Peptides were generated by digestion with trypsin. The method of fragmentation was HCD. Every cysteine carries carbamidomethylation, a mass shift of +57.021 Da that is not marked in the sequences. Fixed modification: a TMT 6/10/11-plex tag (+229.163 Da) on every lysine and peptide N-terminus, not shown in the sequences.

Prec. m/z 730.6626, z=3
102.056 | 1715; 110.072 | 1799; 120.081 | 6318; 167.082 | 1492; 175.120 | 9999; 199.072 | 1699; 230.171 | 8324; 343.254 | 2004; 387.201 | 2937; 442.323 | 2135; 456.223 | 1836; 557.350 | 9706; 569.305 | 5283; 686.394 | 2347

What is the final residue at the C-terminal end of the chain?
It is arginine (R).

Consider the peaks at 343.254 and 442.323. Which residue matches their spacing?
Taking the difference yields 99.069, in agreement with valine (V), residue mass 99.068.

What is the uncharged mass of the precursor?
2188.966 Da, i.e. (m/z − 1.00728) × 3.

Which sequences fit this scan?
IVDEQGDM(ox)DFQIS(ph)PDR (99%)

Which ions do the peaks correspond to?
102.06 -> immonium E, 120.08 -> immonium F, 175.12 -> y1, 230.17 -> whole tag, 343.25 -> b1, 387.20 -> y3, 442.32 -> b2, 456.22 -> y4-H3PO4, 557.35 -> b3, 569.31 -> y5-H3PO4, 686.39 -> b4

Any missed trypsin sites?
Count: 0.

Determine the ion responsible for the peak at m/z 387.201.
It is y3 at m/z 387.201: the last 3 residues (PDR), charge 1+.

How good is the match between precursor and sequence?
The computed m/z is 730.6590; the error is therefore +5.0 ppm.

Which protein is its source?
Ankyrin-2 (Ank2, Q8C8R3), residues 2078 to 2093.